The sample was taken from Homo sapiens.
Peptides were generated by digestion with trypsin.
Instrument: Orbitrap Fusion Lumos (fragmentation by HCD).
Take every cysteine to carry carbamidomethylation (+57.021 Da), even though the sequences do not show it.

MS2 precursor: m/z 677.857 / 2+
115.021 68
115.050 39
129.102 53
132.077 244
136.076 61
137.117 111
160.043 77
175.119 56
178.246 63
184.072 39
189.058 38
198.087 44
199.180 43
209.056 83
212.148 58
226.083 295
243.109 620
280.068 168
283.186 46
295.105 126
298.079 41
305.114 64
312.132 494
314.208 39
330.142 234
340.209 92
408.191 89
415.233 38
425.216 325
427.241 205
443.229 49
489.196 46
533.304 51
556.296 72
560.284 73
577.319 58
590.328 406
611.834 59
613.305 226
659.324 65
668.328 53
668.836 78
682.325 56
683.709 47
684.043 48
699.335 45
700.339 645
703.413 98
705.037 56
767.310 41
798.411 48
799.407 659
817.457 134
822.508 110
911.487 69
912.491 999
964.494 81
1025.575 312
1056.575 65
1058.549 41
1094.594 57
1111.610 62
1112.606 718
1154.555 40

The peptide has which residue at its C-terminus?
K (lysine).

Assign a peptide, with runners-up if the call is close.
NQSIIVSGESGAGK(+8) (confidence 0.99)

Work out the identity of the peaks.
137.117 [y1-H2O]; 212.148 [y2]; 226.083 [b2-NH3]; 243.109 [b2]; 283.186 [y3]; 312.132 [b3-H2O]; 314.208 [internal SII]; 330.142 [b3]; 340.209 [y4]; 415.233 [a4]; 425.216 [b4-H2O]; 427.241 [y5]; 443.229 [b4]; 611.834 [y13-H2O²⁺]; 613.305 [y7]; 682.325 [y8-H2O]; 700.339 [y8]; 799.407 [y9]; 912.491 [y10]; 1025.575 [y11]; 1094.594 [y12-H2O]; 1112.606 [y12]

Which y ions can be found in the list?
y2, y3, y4, y5, y7, y8, y9, y10, y11 and y12.

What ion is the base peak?
m/z: 912.491 | Ion: y10 | Description: the last 10 residues (IVSGESGAGK), charge 1+